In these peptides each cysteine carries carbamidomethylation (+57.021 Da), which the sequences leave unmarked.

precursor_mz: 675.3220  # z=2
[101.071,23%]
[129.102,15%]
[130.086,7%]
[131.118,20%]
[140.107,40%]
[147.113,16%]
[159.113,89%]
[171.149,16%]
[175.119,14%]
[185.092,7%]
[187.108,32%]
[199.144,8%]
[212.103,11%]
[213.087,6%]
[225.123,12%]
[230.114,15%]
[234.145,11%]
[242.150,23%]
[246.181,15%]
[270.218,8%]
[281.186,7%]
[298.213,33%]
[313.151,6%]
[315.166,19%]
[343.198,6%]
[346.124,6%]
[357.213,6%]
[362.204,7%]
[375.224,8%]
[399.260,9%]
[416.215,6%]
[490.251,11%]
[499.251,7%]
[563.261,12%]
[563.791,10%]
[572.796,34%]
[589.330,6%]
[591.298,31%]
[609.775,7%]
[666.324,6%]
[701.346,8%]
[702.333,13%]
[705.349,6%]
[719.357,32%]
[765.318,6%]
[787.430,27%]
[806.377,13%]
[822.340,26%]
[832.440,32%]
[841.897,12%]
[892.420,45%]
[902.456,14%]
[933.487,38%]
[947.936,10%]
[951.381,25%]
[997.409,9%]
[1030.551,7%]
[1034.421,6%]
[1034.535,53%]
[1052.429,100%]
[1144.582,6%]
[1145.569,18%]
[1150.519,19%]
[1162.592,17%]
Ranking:
- LK[Propionyl]TEGSDLCDR [highly likely, 90%]
Modifications: propionylation on K2 | Elemental formula: C54H92N16O22S | Precursor error: +0.1 ppm | Matched intensity: 22% | Cleavages seen: 6 of 10 | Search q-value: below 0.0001 | Precursor neutral mass: 1348.629 Da
Fragment matches: 175.119 is y1, 563.261 is y4, 765.318 is y6, 822.340 is y7, 951.381 is y8, 1052.429 is y9, 298.213 is b2, 399.260 is b3, 1034.421 is y9-H2O, 609.775 is y10-H2O 2+, 281.186 is b2-NH3, 270.218 is a2

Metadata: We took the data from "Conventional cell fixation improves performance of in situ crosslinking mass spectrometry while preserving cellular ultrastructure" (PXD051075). The study covers Escherichia coli and Homo sapiens. Experimental condition: strain: A549; material: cells; treatment: 4% formaldehyde fixation; dose: 1 mM labeling reagent; time: 30 min labeling; medium: Ham's F-12K with 10% FBS. Digest: trypsin. Precursors were fragmented using HCD; instrument: Orbitrap Eclipse.